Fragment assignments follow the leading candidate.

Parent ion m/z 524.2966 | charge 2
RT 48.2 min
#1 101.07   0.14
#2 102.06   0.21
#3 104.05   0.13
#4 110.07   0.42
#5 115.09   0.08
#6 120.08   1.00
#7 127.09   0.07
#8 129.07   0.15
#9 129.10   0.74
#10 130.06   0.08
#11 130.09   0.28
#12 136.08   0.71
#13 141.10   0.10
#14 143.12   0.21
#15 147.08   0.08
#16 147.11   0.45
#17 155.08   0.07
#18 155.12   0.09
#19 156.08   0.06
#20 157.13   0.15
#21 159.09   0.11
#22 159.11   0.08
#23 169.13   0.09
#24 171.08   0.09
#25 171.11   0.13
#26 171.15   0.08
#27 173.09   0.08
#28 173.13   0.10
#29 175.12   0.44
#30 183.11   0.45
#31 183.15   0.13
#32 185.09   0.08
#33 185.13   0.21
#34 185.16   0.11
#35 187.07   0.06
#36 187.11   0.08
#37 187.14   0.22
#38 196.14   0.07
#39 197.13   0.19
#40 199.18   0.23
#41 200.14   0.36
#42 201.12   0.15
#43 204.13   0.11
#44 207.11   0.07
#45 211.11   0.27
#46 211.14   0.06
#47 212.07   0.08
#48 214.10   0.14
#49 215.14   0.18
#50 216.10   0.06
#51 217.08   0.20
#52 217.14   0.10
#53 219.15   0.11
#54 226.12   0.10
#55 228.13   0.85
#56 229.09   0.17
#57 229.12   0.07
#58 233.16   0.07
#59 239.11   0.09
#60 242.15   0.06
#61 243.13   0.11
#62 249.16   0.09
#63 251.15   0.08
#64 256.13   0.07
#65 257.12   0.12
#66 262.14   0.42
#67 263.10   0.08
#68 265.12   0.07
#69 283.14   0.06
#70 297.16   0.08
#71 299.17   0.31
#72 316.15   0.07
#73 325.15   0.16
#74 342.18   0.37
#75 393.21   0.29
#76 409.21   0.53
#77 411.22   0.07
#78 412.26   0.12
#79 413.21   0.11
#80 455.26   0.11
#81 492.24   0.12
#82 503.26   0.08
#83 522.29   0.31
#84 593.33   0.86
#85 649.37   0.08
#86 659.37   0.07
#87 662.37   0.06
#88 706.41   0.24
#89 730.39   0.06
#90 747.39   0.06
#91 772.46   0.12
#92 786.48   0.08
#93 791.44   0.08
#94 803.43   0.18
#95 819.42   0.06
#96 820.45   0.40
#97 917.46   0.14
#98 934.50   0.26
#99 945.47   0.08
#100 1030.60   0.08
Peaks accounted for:
ion	m/z
y1+ +K	147.11
y2+ +D	262.14
y3+ +F	409.21
y4+ +L	522.29
y5+ +A	593.33
y6+ +L	706.41
y7+ +N	820.45
y8+ +N	934.50
b2+ +LN	228.13
b3+ +N	342.18
b4+ +L	455.26
y1-H2O+	129.10
y1-NH3+	130.09
y7-NH3+	803.43
y8-NH3+	917.46
b2-NH3+	211.11
b3-NH3+	325.15
a2+	200.14
int. NLA	299.17
int. NLAL	412.26
int. NNLA	413.21
imm(F)	120.08
Candidate sequences: {"LNNLALFDK": "99%"}
Monoisotopic mass: 1046.5760 Da; Error: +2.5 ppm; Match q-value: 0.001; Measured neutral mass: 1046.579 Da

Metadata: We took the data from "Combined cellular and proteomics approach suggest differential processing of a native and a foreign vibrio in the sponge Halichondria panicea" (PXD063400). Recorded for this sample: organism: Halichondria panicea; material: dissociated sponge cells. For digestion, trypsin was used. Instrument: Q Exactive Plus; fragmentation: HCD.